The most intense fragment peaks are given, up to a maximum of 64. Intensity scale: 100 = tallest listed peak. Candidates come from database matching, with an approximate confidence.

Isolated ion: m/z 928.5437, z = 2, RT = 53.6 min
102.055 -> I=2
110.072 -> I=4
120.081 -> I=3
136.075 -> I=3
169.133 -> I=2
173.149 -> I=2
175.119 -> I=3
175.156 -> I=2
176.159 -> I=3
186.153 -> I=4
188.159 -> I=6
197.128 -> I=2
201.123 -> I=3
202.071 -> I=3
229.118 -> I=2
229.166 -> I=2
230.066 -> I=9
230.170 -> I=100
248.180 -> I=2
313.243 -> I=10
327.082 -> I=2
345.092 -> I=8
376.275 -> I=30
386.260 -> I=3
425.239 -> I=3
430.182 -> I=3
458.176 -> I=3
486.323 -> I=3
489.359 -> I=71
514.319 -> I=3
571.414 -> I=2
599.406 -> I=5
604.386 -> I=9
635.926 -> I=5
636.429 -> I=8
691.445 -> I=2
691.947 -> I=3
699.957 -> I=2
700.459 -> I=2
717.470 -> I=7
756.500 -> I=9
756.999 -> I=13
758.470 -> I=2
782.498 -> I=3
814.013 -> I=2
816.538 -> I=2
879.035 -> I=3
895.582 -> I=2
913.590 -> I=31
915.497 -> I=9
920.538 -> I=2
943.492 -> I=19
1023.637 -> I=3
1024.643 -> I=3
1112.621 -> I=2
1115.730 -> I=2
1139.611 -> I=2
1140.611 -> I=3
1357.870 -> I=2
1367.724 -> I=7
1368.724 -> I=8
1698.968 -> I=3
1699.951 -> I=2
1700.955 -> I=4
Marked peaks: 376.275 (y1), 489.359 (y2), 604.386 (y3), 717.470 (y4), 816.538 (y5), 913.590 (y6), 943.492 (b5), 1139.611 (b7), 1367.724 (b9), 895.582 (y6-H2O), 915.497 (a5), 425.239 (internal K[Succinyl]PV), 102.055 (imm. E), 230.170 (whole tag), 1368.724 (b9 isotope)
Possible sequences: {"[TMT6plex]-EDLQK[Succinyl]PVLDLK[TMT6plex]": "probable"}
Mass error: +1.1 ppm; Protein: Titin (Ttn, A2ASS6); Protein positions: 19985-19995; Stretches of unproven order: E1-K5

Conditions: The sample derives from Mus musculus. Experimental condition: strain: C57BL/6 background; material: tibialis anterior muscle; health: mixed: healthy and Duchenne muscular dystrophy models; time: 16 weeks of age; multiplexed genotypes: wild type, mdx, mdx52 (3 mice each); fraction: IEF fraction 13. Digestion of the proteins employed trypsin. Fragment spectra were generated by HCD and measured on Q Exactive.